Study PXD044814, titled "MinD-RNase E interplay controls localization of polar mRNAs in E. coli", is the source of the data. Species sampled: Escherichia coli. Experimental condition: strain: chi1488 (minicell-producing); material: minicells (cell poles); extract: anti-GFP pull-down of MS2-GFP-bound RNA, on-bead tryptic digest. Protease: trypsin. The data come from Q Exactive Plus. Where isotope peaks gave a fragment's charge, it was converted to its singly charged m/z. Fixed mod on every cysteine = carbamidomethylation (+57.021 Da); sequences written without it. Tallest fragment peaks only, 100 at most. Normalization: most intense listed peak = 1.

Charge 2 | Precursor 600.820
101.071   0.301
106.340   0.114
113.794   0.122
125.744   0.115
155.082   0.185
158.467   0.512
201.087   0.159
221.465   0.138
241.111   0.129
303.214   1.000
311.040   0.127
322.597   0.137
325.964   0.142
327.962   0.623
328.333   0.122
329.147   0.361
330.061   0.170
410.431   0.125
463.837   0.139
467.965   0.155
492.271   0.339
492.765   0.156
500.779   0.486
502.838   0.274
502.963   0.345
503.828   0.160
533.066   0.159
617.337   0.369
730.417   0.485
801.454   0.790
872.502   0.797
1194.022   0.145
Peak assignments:
| m/z | ion |
|---|---|
| 101.071 | imm(Q) |
| 201.087 | b_2 |
| 303.214 | y_2 |
| 329.147 | b_3 |
| 492.271 | y_9-NH3++ |
| 500.779 | y_9++ |
| 617.337 | y_5 |
| 730.417 | y_6 |
| 801.454 | y_7 |
| 872.502 | y_8 |
Suggested sequence: AEQAALQADKR (prob. 99%)
Monoisotopic mass: 1199.6258 Da; Cleavages seen: 6 of 10; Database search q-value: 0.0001; Protein match: Metalloprotease PmbA (pmbA, P0AFK1); Precursor neutral mass: 1199.625 Da